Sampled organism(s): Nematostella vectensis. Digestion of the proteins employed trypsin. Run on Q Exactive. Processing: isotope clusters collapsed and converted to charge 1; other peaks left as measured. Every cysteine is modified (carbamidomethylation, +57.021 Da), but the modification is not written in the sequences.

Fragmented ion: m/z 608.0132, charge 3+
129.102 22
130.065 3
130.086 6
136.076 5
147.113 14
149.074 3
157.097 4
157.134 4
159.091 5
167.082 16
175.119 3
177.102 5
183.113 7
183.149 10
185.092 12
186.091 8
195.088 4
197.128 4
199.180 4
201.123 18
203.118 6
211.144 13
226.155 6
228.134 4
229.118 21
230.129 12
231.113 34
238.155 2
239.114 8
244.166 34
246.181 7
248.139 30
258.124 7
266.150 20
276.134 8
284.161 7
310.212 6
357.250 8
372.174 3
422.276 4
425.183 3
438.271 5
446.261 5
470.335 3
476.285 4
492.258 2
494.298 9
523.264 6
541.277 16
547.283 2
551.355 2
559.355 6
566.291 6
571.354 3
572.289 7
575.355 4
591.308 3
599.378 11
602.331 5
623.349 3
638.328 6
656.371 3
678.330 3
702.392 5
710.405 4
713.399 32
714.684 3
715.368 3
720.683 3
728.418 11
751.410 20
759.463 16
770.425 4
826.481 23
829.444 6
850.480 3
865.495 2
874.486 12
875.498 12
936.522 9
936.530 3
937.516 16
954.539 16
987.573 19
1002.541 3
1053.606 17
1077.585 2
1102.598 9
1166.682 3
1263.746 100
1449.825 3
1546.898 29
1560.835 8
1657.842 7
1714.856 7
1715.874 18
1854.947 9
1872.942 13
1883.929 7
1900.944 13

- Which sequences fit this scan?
  - QFPSVPLVQLGSFFKK [99%]

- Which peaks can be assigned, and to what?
  1263.746: y11, 713.399: y6, 248.139: a2, 1546.898: y14, 826.481: y7, 129.102: y1-18, 266.150: PSV-18 internal, 751.410: b7-18, 1053.606: y9, 541.277: b5-18, 937.516: y8-17, 954.539: y8, 147.113: y1, 494.298: PSVPL internal, 276.134: b2, 284.161: PSV internal, 258.124: b2-18, 130.086: y1-17, 638.328: b6-18, 310.212: VPL internal, 438.271: PLVQ internal, 602.331: p-17(3+), 422.276: y3, 656.371: y5, 850.480: b8-18, 1166.682: y10, 936.530: y8-18, 551.355: PLVQL internal

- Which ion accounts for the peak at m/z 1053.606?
  m/z: 1053.606 | Ion: y9 | Description: the last 9 residues (VQLGSFFKK), charge 1+